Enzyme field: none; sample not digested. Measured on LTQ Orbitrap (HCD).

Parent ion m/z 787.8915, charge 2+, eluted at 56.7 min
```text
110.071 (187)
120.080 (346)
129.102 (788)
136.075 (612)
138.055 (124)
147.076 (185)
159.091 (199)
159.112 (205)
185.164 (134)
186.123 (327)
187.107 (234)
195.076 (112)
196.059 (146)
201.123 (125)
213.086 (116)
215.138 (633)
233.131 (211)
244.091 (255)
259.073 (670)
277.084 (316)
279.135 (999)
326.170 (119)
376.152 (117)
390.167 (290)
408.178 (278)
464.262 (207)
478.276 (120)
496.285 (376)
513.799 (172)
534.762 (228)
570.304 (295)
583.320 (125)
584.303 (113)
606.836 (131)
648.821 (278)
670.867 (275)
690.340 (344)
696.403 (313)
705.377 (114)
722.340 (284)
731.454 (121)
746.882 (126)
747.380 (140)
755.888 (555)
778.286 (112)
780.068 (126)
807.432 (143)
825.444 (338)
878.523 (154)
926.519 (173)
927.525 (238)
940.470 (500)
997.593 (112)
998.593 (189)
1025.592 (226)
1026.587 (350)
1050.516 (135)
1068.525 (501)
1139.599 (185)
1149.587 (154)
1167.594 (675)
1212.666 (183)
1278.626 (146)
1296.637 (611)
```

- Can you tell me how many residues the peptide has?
  Residue count: 14.

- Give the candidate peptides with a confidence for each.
  1. [Gln->pyro-Glu]-QAGKKSLEDQVEM[Oxidation]L | 99%

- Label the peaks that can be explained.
  215.138 y2-CH4SO, 279.135 y2, 376.152 internal-VEM[Oxidation], 390.167 y3-H2O, 408.178 y3, 478.276 b5-H2O, 496.285 b5, 534.762 b10++, 583.320 b6, 584.303 b11++, 648.821 b12++, 696.403 b7, 722.340 b13++, 755.888 precursor-CH4SO++, 807.432 b8-H2O, 825.444 b8, 940.470 b9, 1050.516 b10-H2O, 1068.525 b10, 1139.599 a11, 1149.587 b11-H2O, 1167.594 b11, 1278.626 b12-H2O, 1296.637 b12

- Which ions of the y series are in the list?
  y2 and y3.